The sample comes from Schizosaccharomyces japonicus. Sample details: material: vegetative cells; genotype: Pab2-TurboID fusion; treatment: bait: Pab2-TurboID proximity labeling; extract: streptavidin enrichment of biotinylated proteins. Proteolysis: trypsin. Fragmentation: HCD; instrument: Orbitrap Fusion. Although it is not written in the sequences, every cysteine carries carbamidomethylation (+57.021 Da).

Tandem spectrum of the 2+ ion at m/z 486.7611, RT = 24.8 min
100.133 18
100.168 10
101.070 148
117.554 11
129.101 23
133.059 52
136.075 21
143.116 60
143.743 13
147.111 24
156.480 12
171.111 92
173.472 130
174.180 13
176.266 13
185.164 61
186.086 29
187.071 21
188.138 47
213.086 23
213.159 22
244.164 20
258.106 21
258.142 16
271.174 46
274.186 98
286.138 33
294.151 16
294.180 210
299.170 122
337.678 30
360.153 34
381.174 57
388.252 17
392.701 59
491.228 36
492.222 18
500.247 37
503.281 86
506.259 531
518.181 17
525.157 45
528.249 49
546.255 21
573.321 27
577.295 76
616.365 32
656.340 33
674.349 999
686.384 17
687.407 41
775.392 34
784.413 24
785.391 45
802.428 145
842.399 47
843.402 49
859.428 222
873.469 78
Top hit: IGQPAPDFK
Match confidence: very strong, 99%
Modifications: none | Elemental formula: C45H69N11O13 | Error: +0.0 ppm | Bonds covered: 7 of 8 | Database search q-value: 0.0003 | Organism: Schizosaccharomyces japonicus | Precursor neutral mass: 971.508 Da
Peaks accounted for: {"674.349": "y6", "506.259": "y4", "859.428": "y8", "294.180": "y2", "101.070": "Imm-Q", "299.170": "b3", "171.111": "b2", "577.295": "y5", "143.116": "a2", "392.701": "y7-H2O++", "381.174": "int. PAPD", "843.402": "y8-NH3 M+1", "842.399": "y8-NH3", "271.174": "a3", "360.153": "int. PDF", "656.340": "y6-H2O", "337.678": "y6++", "186.086": "int. GQ", "147.111": "y1", "213.086": "int. PD", "129.101": "y1-H2O"}